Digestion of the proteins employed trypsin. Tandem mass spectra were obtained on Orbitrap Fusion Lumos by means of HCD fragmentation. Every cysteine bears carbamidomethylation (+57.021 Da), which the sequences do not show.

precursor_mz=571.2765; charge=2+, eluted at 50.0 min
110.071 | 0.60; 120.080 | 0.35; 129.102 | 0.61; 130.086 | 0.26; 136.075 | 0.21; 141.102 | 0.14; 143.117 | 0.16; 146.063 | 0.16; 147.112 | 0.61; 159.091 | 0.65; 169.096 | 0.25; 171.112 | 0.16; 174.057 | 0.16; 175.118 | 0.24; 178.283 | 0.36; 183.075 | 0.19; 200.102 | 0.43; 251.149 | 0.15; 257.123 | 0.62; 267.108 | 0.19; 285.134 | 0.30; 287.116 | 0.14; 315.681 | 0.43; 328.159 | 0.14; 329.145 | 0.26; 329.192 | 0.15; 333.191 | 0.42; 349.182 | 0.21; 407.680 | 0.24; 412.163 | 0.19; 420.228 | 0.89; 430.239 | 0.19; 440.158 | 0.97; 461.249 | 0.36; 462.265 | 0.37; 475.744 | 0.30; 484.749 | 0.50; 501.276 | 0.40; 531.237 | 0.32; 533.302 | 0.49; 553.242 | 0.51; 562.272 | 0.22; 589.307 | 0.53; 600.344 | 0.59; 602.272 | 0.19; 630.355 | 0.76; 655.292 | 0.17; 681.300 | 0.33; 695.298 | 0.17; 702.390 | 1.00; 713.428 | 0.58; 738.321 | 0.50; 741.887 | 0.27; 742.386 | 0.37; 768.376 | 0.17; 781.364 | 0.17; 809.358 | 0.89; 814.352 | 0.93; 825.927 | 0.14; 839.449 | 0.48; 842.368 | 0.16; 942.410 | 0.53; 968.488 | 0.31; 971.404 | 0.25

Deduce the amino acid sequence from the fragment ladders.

The precursor at m/z 571.2765 with charge 2+ has a neutral mass of 1140.538 Da.

y series, reading in from the C-terminus, initial value water plus a proton (19.018):
y1 147.112: +128.094 = K
y2 333.191: +186.079 = W
y? 461.249: +128.058 = a gap that could be Q, or A + G
y? 589.307: +128.058 = Q
y? 702.390: +113.083 = L/I
y? 839.449: +137.059 = H
y? 968.488: +129.039 = E
Last y ion to whole peptide (MH+): 173.06 = M with the terminal +42.01

With a proton (1.007) as the starting point, the b ladder from the N-terminus reads:
b1 174.057: +173.050 = M with the terminal +42.01
b3 440.158: +266.101 = a gap that could be E + H
b4 553.242: +113.084 = L/I
b5 681.300: +128.058 = Q
b6 738.321: +57.021 = G
b7 809.358: +71.037 = A
Remainder from the last b ion to MH+ minus water: 314.18 = a gap that could be K + W

It matches [Acetyl]-MEHIQGAWK, which is 1140.539 Da by calculation. The masses do not tell L from I, so that choice is not read from the ladders.

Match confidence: confident
Explained peaks: 110.071 (immonium H) | 129.102 (y1-H2O) | 130.086 (y1-NH3) | 146.063 (a1) | 147.112 (y1) | 159.091 (immonium W) | 174.057 (b1) | 251.149 (internal HI) | 257.123 (internal QGA) | 267.108 (internal EH) | 333.191 (y2) | 412.163 (a3) | 420.228 (y7++) | 440.158 (b3) | 461.249 (y4) | 475.744 (y8-H2O++) | 484.749 (y8++) | 553.242 (b4) | 562.272 (precursor-H2O++) | 589.307 (y5) | 681.300 (b5) | 702.390 (y6) | 738.321 (b6) | 781.364 (a7) | 809.358 (b7) | 839.449 (y7) | 968.488 (y8)